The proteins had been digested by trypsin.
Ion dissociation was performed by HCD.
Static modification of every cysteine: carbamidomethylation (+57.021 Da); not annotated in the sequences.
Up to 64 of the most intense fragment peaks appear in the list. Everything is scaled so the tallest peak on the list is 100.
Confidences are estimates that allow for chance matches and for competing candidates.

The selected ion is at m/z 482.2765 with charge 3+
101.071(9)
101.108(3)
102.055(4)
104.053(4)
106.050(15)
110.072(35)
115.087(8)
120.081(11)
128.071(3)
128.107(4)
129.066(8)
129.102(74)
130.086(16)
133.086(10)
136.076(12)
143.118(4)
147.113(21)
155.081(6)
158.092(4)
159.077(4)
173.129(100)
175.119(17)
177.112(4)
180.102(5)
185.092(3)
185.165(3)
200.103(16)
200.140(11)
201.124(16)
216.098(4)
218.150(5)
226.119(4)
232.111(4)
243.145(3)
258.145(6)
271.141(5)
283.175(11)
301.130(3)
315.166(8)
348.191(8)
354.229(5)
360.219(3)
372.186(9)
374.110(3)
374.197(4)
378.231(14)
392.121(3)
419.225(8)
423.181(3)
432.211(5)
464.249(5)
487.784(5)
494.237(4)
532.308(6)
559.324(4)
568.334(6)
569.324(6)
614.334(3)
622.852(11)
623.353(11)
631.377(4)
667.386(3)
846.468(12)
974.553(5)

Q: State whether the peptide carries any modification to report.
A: No, none to report.

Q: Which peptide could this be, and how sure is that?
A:
1. SIGAAAKSQVISNAK | very strong, 99%

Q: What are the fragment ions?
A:
173.13	a2+
129.10	y1-H2O+
147.11	y1+
200.10	int GAA
130.09	y1-NH3+
201.12	b2+
846.47	y8+
200.14	y2-H2O+
623.35	y13++ isotope
622.85	y13++
101.07	immonium Q
315.17	y3-NH3+
419.23	y4+
258.15	b3+
532.31	y5+
218.15	y2+
487.78	y9++
271.14	int GAAA
631.38	y6+
614.33	b13++
101.11	immonium K

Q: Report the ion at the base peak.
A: m/z 173.129, ion a2+, the first 2 residues (SI), charge 1+, minus CO.